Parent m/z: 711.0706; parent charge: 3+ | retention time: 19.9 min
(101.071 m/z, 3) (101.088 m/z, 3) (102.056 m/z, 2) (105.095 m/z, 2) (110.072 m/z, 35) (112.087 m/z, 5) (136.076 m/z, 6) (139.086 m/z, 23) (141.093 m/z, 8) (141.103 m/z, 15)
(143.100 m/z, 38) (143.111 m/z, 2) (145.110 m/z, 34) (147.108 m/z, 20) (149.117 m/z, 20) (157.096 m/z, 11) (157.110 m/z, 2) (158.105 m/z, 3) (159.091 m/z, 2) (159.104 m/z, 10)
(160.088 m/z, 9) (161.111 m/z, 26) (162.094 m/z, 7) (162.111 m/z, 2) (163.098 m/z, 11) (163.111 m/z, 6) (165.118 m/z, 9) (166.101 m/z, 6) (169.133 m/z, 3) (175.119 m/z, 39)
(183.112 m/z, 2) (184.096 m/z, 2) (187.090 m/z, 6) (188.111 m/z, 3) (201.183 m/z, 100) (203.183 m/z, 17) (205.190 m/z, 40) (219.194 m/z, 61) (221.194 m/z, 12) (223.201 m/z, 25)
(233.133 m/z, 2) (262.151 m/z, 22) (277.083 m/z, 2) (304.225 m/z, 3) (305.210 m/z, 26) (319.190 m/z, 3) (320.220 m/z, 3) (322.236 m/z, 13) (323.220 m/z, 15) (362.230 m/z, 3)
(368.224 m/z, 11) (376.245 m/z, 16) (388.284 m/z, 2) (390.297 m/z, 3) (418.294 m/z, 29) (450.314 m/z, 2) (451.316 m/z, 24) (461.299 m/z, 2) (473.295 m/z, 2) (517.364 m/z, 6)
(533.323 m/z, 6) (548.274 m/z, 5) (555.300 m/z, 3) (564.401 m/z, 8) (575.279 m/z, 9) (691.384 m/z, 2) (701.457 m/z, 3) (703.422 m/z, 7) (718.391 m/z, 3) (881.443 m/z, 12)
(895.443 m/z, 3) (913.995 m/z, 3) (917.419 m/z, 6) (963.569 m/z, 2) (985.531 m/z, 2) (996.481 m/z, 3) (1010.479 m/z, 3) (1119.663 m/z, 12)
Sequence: (+304.21)-IVADK(+304.21)DYAVTANSR
Probability correct: 0.90
Competing matches: nothing close
Modifications: an iTRAQ 8-plex tag on the N-terminus and an iTRAQ 8-plex tag on K5 | Chemical formula: C79[13C]14H155N25[15N]2O29 | Calculated monoisotopic mass: 2130.1894 Da | Error: +0.2 ppm | Matched intensity: 19% | Residues the ladder does not order: A3-D4, A8-V9, T10-N12
Explained peaks: 175.119: y1, 262.151: y2, 548.274: y5, 718.391: y7, 881.443: y8, 996.481: y9, 418.294: b1, 517.364: b2, 703.422: b4, 157.110: y1-H2O, 390.297: a1, 112.087: R-NH3 immonium, 136.076: Y immonium, 305.210: intact tag

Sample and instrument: The biological material was derived from Acanthochromis polyacanthus. Conditions of this sample: material: whole brain; time: juvenile, 5 weeks old; extract: protein, tryptic peptides, SCX fractionated; mixed channels: control and elevated CO2 (short-term, long-term, inter-generational) for sensitive and tolerant parental phenotypes. Proteins were proteolysed with trypsin. Note that the instrument was Q Exactive HF.